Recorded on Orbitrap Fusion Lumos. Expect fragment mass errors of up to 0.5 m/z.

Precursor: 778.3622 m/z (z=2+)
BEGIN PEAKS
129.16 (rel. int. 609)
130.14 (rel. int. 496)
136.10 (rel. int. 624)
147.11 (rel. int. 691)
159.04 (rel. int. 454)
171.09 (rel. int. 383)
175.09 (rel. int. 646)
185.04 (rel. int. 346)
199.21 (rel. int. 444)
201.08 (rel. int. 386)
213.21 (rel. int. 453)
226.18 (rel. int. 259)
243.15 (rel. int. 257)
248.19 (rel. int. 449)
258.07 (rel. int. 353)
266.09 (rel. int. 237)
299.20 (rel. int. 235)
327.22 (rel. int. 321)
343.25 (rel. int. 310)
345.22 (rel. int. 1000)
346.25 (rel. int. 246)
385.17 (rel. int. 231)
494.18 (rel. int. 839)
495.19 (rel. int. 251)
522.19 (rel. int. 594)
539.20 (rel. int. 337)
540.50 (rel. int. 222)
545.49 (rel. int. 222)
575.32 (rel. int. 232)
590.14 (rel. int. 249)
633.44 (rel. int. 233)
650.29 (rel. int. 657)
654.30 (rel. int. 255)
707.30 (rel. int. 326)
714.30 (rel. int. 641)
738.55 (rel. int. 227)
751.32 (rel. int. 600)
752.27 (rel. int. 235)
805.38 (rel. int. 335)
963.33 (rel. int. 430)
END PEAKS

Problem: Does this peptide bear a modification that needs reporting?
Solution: Yes. Present: ammonia loss on the N-terminus.

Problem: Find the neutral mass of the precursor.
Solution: 1554.710 Da; that is (m/z − 1.00728) times 2.

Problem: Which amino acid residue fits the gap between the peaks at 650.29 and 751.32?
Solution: The step is 101.03; threonine (T) has residue mass 101.05 and matches it.

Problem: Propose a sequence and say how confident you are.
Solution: [Ammonia-loss]-QSWHQTPDFTPTK
Assignment confidence: 0.99

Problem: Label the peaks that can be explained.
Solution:
129.16,y1-H2O
147.11,y1
159.04,imm. W
171.09,a2
199.21,b2
248.19,y2
345.22,y3
385.17,b3
494.18,a4
522.19,b4
575.32,y5-H2O
650.29,b5
751.32,b6
752.27,b6 isotope
805.38,y7
963.33,b8

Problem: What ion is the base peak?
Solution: m/z 345.22 corresponds to y3, i.e. the last 3 residues (PTK), charge 1+.

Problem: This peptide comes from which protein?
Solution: Zinc fingers and homeoboxes protein 3 (Zhx3, Q8C0Q2), residues 598 to 610.